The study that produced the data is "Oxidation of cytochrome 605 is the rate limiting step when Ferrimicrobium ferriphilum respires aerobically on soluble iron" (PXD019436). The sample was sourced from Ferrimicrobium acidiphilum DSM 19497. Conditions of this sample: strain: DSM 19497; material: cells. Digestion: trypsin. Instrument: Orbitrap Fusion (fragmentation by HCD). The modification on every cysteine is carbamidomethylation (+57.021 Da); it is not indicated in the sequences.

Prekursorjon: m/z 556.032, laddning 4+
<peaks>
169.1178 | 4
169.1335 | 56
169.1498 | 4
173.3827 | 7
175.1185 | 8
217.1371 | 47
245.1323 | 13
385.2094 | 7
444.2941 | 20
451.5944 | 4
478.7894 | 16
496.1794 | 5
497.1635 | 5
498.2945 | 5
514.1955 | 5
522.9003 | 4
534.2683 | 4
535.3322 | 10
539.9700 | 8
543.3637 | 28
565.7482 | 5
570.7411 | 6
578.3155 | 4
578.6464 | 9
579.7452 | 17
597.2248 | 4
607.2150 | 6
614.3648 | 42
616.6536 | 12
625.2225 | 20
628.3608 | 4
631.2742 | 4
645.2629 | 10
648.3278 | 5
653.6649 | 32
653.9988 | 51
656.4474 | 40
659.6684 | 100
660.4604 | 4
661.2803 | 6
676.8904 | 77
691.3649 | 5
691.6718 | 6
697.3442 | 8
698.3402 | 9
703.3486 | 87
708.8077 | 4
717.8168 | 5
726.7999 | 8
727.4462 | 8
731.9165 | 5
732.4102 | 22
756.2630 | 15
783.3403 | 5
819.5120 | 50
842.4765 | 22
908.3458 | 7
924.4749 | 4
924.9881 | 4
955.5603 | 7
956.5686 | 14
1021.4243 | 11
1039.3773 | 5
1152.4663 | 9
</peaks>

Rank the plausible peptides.
LMEDDHQPGELHYLVGIVR - 99%

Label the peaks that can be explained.
175.1185 y(1), 217.1371 a(2), 245.1323 b(2), 444.2941 y(4), 451.5944 y(12)³⁺, 478.7894 y(8)²⁺, 496.1794 int DDHQ, 497.1635 int EDDH, 534.2683 int PGELH, 535.3322 y(9)²⁺, 539.9700 y(14)³⁺, 543.3637 y(5), 578.3155 y(15)³⁺, 616.6536 y(16)³⁺, 628.3608 y(11)²⁺, 656.4474 y(6), 659.6684 y(17)³⁺, 676.8904 y(12)²⁺, 703.3486 y(18)³⁺, 731.9165 y(13)-H2O²⁺, 732.4102 y(13)-NH3²⁺, 783.3403 b(13)²⁺, 819.5120 y(7), 924.4749 y(16)²⁺, 956.5686 y(8), 1152.4663 b(10)

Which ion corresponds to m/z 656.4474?
m/z 656.4474 corresponds to y(6), i.e. the last 6 residues (LVGIVR), charge 1+.

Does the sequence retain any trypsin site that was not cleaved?
Zero.

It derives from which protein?
PhoU domain-containing protein (FEAC_14930, A0A0D8FUD1), residues 67 to 85.